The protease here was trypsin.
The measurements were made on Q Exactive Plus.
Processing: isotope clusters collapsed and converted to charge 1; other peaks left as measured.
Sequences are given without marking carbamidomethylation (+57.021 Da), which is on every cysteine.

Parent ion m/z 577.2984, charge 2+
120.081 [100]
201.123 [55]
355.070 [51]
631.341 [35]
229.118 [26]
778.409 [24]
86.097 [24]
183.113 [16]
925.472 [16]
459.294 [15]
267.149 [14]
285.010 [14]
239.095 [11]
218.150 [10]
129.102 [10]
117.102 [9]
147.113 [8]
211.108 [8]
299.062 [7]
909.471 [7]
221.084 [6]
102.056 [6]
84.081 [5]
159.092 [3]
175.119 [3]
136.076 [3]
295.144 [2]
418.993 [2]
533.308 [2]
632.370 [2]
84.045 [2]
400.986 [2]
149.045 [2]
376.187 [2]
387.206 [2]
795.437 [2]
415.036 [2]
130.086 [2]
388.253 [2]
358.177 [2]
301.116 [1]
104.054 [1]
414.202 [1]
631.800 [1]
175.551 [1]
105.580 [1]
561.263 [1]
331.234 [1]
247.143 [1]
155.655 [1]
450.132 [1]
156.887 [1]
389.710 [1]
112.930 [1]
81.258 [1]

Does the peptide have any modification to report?
No reportable modification.

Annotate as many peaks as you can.
147.113 = y1; 218.150 = y2; 331.234 = y3; 388.253 = y4; 459.294 = y5; 631.341 = y7; 778.409 = y8; 389.710 = y8++; 925.472 = y9; 229.118 = b2; 376.187 = b3; 129.102 = y1-H2O; 130.086 = y1-NH3; 211.108 = b2-H2O; 358.177 = b3-H2O; 102.056 = a1; 201.123 = a2; 247.143 = internal-VF; 267.149 = internal-FF-CO; 295.144 = internal-FF; 301.116 = internal-GDAG; 84.045 = immonium E-H2O; 84.081 = immonium K-NH3; 86.097 = immonium L/I; 120.081 = immonium F

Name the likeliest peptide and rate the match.
EVFFGDAGIAK, probability 99%

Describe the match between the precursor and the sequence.
m/z (calc) = 577.2980; error = +0.6 ppm.